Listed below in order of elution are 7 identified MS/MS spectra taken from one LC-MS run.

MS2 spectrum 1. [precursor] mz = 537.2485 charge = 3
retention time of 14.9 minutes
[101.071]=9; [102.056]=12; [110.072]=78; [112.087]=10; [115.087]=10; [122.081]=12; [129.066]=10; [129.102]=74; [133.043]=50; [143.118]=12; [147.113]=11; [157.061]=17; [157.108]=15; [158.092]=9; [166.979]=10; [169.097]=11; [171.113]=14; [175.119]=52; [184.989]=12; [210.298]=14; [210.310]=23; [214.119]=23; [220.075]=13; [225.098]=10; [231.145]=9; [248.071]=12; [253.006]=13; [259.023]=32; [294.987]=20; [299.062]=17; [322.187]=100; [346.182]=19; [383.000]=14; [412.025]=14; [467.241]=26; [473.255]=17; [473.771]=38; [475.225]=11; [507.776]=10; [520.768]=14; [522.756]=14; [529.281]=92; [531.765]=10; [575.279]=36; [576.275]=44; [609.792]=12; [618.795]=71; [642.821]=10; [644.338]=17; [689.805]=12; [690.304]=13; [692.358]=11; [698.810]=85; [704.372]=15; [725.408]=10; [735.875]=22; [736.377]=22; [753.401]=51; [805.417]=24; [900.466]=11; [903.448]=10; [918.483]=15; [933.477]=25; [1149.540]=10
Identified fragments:
| m/z | ion |
|---|---|
| 175.119 | y1 +R |
| 346.182 | y3 +GN |
| 475.225 | y4 +E |
| 576.275 | y5 +T |
| 704.372 | y6 +K |
| 805.417 | y7 +T |
| 933.477 | y9 +GA |
| 467.241 | y9²⁺ |
| 531.765 | y10²⁺ +E |
| 575.279 | y11²⁺ +S |
| 618.795 | y12²⁺ +S |
| 698.810 | y13²⁺ +C(cam) |
| 214.119 | b3 +GGV |
| 157.108 | y1-H2O |
| 158.092 | y1-NH3 |
| 522.756 | y10-H2O²⁺ |
| 609.792 | y12-H2O²⁺ |
| 689.805 | y13-H2O²⁺ |
| 690.304 | y13-NH3²⁺ |
| 102.056 | Imm-E |
| 112.087 | Imm-R-NH3 |
| 133.043 | Imm-C(cam) |
Candidates, best first:
1. GGVC(cam)SSEGATKTEGNR	near certain, 99%
Cleavages seen: 11 of 15 | Residues whose order the peaks leave open: G1-V3, G8-A9, G14-N15

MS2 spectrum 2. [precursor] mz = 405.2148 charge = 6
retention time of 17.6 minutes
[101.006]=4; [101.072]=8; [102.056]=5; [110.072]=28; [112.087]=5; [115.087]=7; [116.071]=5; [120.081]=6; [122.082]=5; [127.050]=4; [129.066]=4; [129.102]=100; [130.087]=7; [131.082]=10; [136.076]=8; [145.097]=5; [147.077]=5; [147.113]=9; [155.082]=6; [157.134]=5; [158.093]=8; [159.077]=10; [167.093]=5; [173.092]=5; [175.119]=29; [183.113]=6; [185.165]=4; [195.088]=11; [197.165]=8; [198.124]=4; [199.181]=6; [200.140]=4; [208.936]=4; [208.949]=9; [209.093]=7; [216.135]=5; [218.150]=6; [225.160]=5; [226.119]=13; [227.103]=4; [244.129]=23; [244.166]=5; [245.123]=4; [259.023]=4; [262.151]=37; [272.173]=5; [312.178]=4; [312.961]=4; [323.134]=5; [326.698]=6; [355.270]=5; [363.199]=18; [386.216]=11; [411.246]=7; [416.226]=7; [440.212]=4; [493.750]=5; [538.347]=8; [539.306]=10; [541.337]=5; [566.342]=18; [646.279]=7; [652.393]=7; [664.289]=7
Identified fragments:
| m/z | ion |
|---|---|
| 175.119 | y1 +R |
| 262.151 | y2 +S |
| 363.199 | y3 +T |
| 664.289 | y6 +DDA |
| 440.212 | y8²⁺ +SK |
| 355.270 | b3 +KLI |
| 541.337 | b5 +AD |
| 158.093 | y1-NH3 |
| 245.123 | y2-NH3 |
| 416.226 | y4-H2O |
| 646.279 | y6-H2O |
| 225.160 | b2-NH3 |
| 226.119 | int(ATA-H2O) |
| 244.129 | int(ATA) |
| 110.072 | Imm-H |
| 112.087 | Imm-R-NH3 |
Candidates, best first:
1. KLIADNKPSAHGATAASKDDATSR at M+1	very likely, 90%
Cleavages seen: 7 of 23 | Residues whose order the peaks leave open: K1-I3, A4-D5, N6-A16, S17-K18, D19-A21

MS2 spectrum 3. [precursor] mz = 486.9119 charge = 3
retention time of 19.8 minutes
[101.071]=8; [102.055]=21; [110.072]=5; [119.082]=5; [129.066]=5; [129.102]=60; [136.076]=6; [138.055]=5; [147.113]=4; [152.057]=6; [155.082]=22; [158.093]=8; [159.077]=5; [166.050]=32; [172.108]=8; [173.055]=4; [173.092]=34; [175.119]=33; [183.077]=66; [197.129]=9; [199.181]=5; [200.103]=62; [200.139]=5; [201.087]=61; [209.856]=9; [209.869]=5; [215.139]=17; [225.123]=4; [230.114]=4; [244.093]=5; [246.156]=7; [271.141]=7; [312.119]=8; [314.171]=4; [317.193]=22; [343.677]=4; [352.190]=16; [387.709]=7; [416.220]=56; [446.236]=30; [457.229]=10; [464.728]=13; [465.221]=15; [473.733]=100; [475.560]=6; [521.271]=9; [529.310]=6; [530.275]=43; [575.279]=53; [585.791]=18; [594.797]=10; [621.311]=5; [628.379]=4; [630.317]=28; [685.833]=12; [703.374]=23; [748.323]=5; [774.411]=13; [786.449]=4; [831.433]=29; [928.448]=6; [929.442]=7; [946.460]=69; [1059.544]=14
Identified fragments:
| m/z | ion |
|---|---|
| 175.119 | y1 +R |
| 246.156 | y2 +A |
| 317.193 | y3 +A |
| 446.236 | y4 +E |
| 575.279 | y5 +E |
| 703.374 | y6 +K |
| 352.190 | y6²⁺ |
| 774.411 | y7 +A |
| 387.709 | y7²⁺ |
| 831.433 | y8 +G |
| 416.220 | y8²⁺ |
| 946.460 | y9 +N(deam) |
| 473.733 | y9²⁺ |
| 1059.544 | y10 +L |
| 530.275 | y10²⁺ |
| 594.797 | y11²⁺ +E |
| 630.317 | y12²⁺ +A |
| 200.103 | b2 +AQ |
| 271.141 | b3 +A |
| 158.093 | y1-NH3 |
| 343.677 | y6-NH3²⁺ |
| 928.448 | y9-H2O |
| 929.442 | y9-NH3 |
| 464.728 | y9-H2O²⁺ |
| 465.221 | y9-NH3²⁺ |
| 521.271 | y10-H2O²⁺ |
| 585.791 | y11-H2O²⁺ |
| 621.311 | y12-H2O²⁺ |
| 685.833 | y13-NH3²⁺ |
| 183.077 | b2-NH3 |
| 172.108 | a2 |
| 129.066 | int(GA) |
| 173.055 | int(N(deam)G) |
| 173.092 | int(AE-CO) |
| 200.139 | int(AK) |
| 201.087 | int(AE) |
| 244.093 | int(N(deam)GA) |
| 314.171 | int(AEL) |
| 101.071 | Imm-Q |
| 102.055 | Imm-E |
Candidates, best first:
1. AQAELN(deam)GAKEEAAR	near certain, 99%
Cleavages seen: 12 of 13 | Residues whose order the peaks leave open: A1-Q2

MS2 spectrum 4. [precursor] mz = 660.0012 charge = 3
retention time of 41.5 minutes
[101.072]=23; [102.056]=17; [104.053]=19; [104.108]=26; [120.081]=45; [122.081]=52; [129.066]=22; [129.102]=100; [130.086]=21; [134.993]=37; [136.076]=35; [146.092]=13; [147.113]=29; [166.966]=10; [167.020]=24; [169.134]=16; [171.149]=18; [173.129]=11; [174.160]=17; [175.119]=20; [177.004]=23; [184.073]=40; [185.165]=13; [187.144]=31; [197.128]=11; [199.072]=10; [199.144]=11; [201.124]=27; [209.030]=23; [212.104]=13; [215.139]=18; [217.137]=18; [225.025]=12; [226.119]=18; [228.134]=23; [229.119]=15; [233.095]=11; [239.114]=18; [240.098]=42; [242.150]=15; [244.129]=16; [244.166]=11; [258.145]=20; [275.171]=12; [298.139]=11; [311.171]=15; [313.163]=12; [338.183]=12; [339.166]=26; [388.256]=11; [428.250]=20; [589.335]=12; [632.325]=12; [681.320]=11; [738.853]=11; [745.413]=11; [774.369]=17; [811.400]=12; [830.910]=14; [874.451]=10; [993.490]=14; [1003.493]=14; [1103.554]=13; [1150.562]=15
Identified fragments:
| m/z | ion |
|---|---|
| 147.113 | y1 +K |
| 275.171 | y2 +Q |
| 388.256 | y3 +L |
| 632.325 | y5 +DE |
| 745.413 | y6 +L |
| 874.451 | y7 +E |
| 1003.493 | y8 +E |
| 1150.562 | y9 +F |
| 811.400 | y13²⁺ |
| 129.102 | y1-H2O |
| 130.086 | y1-NH3 |
| 258.145 | y2-NH3 |
| 239.114 | b2-H2O |
| 240.098 | b2-NH3 |
| 338.183 | b3-H2O |
| 339.166 | b3-NH3 |
| 681.320 | b6-H2O |
| 101.072 | a1 |
| 102.056 | Imm-E |
| 120.081 | Imm-F |
Candidates, best first:
1. QQVVEDKFEELDELQK at M+1	near certain, 99%
Cleavages seen: 9 of 15 | Residues whose order the peaks leave open: Q1-V3, V4-K7, D12-E13

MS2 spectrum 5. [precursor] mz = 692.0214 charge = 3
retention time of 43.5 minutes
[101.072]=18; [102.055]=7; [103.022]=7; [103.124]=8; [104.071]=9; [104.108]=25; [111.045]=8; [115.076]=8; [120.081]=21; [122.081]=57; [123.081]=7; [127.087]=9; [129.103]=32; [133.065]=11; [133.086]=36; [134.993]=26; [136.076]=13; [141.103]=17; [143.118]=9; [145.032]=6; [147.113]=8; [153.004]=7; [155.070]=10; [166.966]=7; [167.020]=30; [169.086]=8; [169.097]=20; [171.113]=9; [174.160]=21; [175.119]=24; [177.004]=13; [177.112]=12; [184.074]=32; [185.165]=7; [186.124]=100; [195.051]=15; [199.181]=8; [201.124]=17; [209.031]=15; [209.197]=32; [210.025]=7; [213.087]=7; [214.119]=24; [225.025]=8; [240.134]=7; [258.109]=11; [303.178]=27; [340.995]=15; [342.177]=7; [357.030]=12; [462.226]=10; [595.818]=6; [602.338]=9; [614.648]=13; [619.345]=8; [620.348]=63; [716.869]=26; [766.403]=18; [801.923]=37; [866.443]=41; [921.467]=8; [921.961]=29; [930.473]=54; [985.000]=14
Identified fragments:
| m/z | ion |
|---|---|
| 175.119 | y1 +R |
| 303.178 | y2 +Q |
| 595.818 | y9²⁺ |
| 716.869 | y11²⁺ +NQ |
| 766.403 | y12²⁺ +V |
| 801.923 | y13²⁺ +A |
| 866.443 | y14²⁺ +E |
| 930.473 | y15²⁺ +Q |
| 214.119 | b2 +NV |
| 342.177 | b3 +Q |
| 921.467 | y15-H2O²⁺ |
| 921.961 | y15-NH3²⁺ |
| 186.124 | a2 |
| 101.072 | Imm-Q |
| 102.055 | Imm-E |
| 120.081 | Imm-F |
Candidates, best first:
1. NVQEAVNQFNVLREEQR at M+1	near certain, 99%
Cleavages seen: 8 of 16 | Organism: Macrostomum lignano | Residues whose order the peaks leave open: N1-V2, N7-Q8, F9-E15

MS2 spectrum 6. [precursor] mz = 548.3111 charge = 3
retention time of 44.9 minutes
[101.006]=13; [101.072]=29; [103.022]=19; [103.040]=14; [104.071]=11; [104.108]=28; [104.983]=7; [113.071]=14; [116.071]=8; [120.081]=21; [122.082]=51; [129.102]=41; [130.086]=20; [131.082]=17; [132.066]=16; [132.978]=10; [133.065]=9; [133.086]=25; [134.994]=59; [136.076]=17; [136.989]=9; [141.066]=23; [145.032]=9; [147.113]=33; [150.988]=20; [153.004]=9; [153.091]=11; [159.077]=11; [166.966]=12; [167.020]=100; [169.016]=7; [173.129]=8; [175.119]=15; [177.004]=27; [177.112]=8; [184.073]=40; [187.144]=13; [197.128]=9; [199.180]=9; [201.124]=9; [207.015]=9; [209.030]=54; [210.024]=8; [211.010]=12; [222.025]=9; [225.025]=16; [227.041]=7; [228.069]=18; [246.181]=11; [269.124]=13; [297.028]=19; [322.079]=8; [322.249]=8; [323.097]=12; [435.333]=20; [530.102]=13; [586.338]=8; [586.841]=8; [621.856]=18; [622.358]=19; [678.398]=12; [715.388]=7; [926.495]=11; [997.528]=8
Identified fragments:
| m/z | ion |
|---|---|
| 147.113 | y1 +K |
| 246.181 | y2 +V |
| 586.338 | y10²⁺ |
| 621.856 | y11²⁺ +A |
| 678.398 | y12²⁺ +L |
| 159.077 | b2 +GT |
| 129.102 | y1-H2O |
| 130.086 | y1-NH3 |
| 141.066 | b2-H2O |
| 269.124 | b3-H2O |
| 131.082 | a2 |
| 101.072 | Imm-Q |
| 586.841 | y10²⁺ isotope |
| 622.358 | y11²⁺ isotope |
Candidates, best first:
1. GTQLALDRLDEIAVK at M+1	very likely, 90%
Cleavages seen: 6 of 14 | Residues whose order the peaks leave open: G1-T2, L6-A13

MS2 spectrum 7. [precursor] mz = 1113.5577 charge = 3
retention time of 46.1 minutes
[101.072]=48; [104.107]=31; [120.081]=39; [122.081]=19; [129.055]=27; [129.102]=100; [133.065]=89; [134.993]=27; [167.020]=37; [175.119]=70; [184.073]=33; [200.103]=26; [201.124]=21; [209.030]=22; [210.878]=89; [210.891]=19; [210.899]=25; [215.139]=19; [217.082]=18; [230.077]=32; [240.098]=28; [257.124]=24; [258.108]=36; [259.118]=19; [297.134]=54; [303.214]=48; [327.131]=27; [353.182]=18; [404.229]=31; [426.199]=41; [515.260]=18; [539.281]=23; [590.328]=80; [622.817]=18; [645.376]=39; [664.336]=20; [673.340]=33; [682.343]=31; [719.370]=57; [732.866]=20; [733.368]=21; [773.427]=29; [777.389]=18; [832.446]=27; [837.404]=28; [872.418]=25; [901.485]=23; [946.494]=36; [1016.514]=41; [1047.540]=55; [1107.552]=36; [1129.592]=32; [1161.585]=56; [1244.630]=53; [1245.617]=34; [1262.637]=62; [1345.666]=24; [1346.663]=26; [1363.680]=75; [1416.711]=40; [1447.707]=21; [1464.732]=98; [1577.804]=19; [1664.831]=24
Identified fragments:
| m/z | ion |
|---|---|
| 175.119 | y1 +R |
| 303.214 | y2 +K |
| 590.328 | y5 +GTE |
| 719.370 | y6 +E |
| 832.446 | y7 +L |
| 946.494 | y8 +N |
| 1047.540 | y9 +T |
| 1161.585 | y10 +N |
| 1262.637 | y11 +T |
| 1363.680 | y12 +T |
| 682.343 | y12²⁺ |
| 1464.732 | y13 +T |
| 732.866 | y13²⁺ |
| 1577.804 | y14 +L |
| 1664.831 | y15 +S |
| 404.229 | b3 +KFQ |
| 645.376 | b5 +QL |
| 773.427 | b6 +Q |
| 901.485 | b7 +Q |
| 1016.514 | b8 +D |
| 1129.592 | b9 +L |
| 1244.630 | b10 +D |
| 622.817 | b10²⁺ |
| 1345.666 | b11 +T |
| 673.340 | b11²⁺ |
| 1416.711 | b12 +A |
| 837.404 | b14²⁺ +QE |
| 1245.617 | y11-NH3 |
| 1346.663 | y12-NH3 |
| 1447.707 | y13-NH3 |
| 515.260 | b4-NH3 |
| 664.336 | b11-H2O²⁺ |
| 872.418 | b15-NH3²⁺ |
| 1107.552 | prec-NH3³⁺ |
| 200.103 | int(AQ) |
| 201.124 | int(SL) |
| 215.139 | int(LT) |
| 217.082 | int(DT) |
| 240.098 | int(QE-H2O) |
| 257.124 | int(QQ) |
| 258.108 | int(QE) |
| 101.072 | Imm-Q |
| 120.081 | Imm-F |
| 733.368 | y13²⁺ isotope |
Candidates, best first:
1. KFQQLQQDLDTAQESLTTTNTNLEGTEKR at M+1	near certain, 99%
Cleavages seen: 22 of 28 | Residues whose order the peaks leave open: K1-Q3, Q4-L5, Q13-E14, G25-E27

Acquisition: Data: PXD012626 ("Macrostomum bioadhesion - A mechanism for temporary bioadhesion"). The sample derives from Macrostomum lignano. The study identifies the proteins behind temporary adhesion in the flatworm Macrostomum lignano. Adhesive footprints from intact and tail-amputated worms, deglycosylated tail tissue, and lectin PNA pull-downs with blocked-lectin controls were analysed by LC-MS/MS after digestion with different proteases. The protease used was trypsin. Precursors were fragmented using HCD; instrument: Q Exactive.